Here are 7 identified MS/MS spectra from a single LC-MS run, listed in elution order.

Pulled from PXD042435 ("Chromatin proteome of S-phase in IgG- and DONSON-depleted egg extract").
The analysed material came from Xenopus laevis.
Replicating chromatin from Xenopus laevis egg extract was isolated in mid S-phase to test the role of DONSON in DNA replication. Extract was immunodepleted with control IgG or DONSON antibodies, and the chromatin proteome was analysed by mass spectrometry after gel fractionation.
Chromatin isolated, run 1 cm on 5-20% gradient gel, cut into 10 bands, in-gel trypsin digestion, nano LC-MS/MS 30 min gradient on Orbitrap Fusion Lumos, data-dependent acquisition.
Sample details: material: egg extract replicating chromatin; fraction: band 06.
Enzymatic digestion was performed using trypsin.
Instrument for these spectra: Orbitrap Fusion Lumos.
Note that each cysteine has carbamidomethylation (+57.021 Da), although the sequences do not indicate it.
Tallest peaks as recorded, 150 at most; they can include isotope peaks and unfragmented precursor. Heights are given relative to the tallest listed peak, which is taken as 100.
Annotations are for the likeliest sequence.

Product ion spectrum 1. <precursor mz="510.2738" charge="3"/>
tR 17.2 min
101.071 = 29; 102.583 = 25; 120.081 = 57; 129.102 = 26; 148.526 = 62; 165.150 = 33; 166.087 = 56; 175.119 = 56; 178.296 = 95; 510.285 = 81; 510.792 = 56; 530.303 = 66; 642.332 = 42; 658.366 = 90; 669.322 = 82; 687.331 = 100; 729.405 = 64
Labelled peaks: 175.12 y1 +R, 530.30 y4 +NQL, 658.37 y5 +Q, 729.41 y6 +A, 687.33 b6, 669.32 b6-H2O, 101.07 immonium Q
Shortlist:
  KENDLSLAQNQLR [90%]
Elemental formula: C63H109N21O23 | Protein: Lamin-B3 (lmnb3.L, P10999) | Residues: 122-134

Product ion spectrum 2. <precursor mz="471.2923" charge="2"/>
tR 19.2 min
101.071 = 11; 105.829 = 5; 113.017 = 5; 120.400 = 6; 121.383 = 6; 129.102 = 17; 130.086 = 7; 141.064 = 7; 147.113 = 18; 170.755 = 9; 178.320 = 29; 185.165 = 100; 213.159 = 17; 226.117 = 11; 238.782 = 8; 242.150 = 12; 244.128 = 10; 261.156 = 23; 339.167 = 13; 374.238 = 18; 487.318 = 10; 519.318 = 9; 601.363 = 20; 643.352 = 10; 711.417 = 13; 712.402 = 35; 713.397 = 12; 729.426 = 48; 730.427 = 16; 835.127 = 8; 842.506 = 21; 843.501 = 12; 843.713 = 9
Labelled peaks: 147.11 y1 +K, 261.16 y2 +N, 374.24 y3 +L, 487.32 y4 +L, 601.36 y5 +N, 729.43 y6 +Q, 842.51 y7 +L, 213.16 b2 +VL, 129.10 y1-H2O, 130.09 y1-NH3, 244.13 y2-NH3, 712.40 y6-NH3, 185.17 a2, 242.15 internal LQ, 101.07 immonium Q, 730.43 y6 isotope
Shortlist:
  VLQNLLNK [99%]
Elemental formula: C42H76N12O12

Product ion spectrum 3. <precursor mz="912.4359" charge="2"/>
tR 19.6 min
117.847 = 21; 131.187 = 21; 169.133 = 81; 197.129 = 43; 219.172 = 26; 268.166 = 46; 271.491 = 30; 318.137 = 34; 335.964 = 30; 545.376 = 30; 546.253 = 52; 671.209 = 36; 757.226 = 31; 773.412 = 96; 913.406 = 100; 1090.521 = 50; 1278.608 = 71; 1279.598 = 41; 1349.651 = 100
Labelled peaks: 773.41 y7, 1090.52 y10 +STE, 1278.61 y12 +ST, 1349.65 y13 +A, 546.25 b5, 169.13 internal PV-CO, 197.13 internal PV, 268.17 internal PVA
Shortlist:
  YDPVASTSTEPETTLGR [90%]
Elemental formula: C77H122N20O31 | Protein: Centromere protein T L homeolog (cenpt.L, B1H1T8) | Residues: 138-154

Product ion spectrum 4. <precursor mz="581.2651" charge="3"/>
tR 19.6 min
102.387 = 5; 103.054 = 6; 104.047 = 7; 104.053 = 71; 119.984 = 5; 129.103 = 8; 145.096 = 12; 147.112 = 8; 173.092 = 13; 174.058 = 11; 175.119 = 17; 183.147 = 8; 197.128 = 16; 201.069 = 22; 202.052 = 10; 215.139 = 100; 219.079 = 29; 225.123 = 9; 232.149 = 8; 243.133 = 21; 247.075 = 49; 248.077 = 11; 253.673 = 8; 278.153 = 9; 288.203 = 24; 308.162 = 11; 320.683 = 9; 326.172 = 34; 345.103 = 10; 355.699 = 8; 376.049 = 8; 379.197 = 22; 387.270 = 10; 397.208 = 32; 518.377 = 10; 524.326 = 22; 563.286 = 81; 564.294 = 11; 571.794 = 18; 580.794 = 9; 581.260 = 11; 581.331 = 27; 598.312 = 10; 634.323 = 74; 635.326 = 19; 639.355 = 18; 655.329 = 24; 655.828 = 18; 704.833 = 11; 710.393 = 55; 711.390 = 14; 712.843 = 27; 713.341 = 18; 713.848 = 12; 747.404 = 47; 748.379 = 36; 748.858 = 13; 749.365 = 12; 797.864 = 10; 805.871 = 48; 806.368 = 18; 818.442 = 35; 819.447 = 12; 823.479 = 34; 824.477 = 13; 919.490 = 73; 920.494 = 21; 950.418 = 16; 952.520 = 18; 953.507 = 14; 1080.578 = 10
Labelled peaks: 175.12 y1 +R, 288.20 y2 +L, 387.27 y3 +V, 524.33 y4 +H, 639.36 y5 +D, 710.39 y6 +A, 355.70 y6++, 823.48 y7 +I, 952.52 y8 +E, 1080.58 y9 +Q, 598.31 y10++ +D, 655.33 y11++ +N, 712.84 y12++ +D, 805.87 y14++ +DA, 247.08 b2 +MD, 219.08 a2, 581.26 p+++, 345.10 internal DND, 104.05 immonium M, 248.08 b2 isotope, 655.83 y11++ isotope, 711.39 y6 isotope, 713.34 y12++ isotope, 713.85 y12++ 2nd isotope, 806.37 y14++ isotope, 824.48 y7 isotope
Shortlist:
  MDADNDQEIADHVLR [99%]
Elemental formula: C70H112N22O28S | Protein: Maternal DNA replication licensing factor mcm3 (mmcm3, P49739) | Residues: 489-503

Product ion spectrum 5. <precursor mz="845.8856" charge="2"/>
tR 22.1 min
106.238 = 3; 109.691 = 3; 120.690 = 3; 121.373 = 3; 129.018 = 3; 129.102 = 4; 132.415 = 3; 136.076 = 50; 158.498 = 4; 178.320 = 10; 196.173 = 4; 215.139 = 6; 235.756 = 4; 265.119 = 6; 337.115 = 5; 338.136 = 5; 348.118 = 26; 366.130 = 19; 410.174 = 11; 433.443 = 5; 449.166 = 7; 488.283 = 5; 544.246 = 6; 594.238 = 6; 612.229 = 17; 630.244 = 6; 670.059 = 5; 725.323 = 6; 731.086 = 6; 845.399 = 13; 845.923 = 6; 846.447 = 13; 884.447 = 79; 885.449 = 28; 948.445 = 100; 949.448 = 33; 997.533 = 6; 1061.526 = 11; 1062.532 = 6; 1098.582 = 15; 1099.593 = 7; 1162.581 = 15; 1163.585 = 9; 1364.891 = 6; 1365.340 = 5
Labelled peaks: 488.28 y4, 948.45 y8, 1061.53 y9 +I, 1162.58 y10 +T, 366.13 b3 +DSY, 630.24 b5 +YT, 884.45 y8-CH4SO, 997.53 y9-CH4SO, 1098.58 y10-CH4SO, 348.12 b3-H2O, 612.23 b5-H2O, 725.32 b6-H2O, 338.14 a3, 215.14 internal TI, 265.12 internal YT, 136.08 immonium Y, 885.45 y8-CH4SO isotope, 949.45 y8 isotope, 1062.53 y9 isotope, 1099.59 y10-CH4SO isotope, 1163.59 y10 isotope
Shortlist:
  DSYYTIPSM[Oxidation]EELAR [90%]
Elemental formula: C73H111N17O27S

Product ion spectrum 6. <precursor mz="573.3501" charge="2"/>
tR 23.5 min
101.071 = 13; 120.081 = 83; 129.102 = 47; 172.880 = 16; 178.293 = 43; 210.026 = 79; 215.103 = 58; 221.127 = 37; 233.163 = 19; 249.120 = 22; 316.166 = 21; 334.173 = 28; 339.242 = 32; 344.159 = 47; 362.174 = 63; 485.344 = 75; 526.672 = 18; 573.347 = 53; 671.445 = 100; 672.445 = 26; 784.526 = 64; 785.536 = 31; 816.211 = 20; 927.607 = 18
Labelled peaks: 485.34 y4, 671.45 y6 +SV, 784.53 y7 +I, 215.10 b2 +[Acetyl]-AT, 362.17 b3 +F, 129.10 y1-H2O, 344.16 b3-H2O, 334.17 a3, 573.35 p++, 339.24 internal PLK, 120.08 immonium F, 672.45 y6 isotope, 785.54 y7 isotope
Shortlist:
  [Acetyl]-ATFISVPLKK [90%]
Elemental formula: C55H92N12O14

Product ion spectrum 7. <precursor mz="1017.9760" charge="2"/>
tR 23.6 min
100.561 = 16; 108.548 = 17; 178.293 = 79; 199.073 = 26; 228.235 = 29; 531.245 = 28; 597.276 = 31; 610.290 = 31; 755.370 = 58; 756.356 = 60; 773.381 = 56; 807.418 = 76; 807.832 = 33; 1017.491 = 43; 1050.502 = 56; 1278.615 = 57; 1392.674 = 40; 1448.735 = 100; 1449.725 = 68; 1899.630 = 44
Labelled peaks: 597.28 y4, 807.42 y6 +PI, 1050.50 y8 +NE, 1278.62 y10 +DL, 1448.74 y12 +GL
Shortlist:
  EEDNVGLDLNEPIYMQR [90%]
Elemental formula: C86H135N23O32S | Protein: DNA replication licensing factor mcm4-B (mcm4-b, P30664) | Residues: 180-196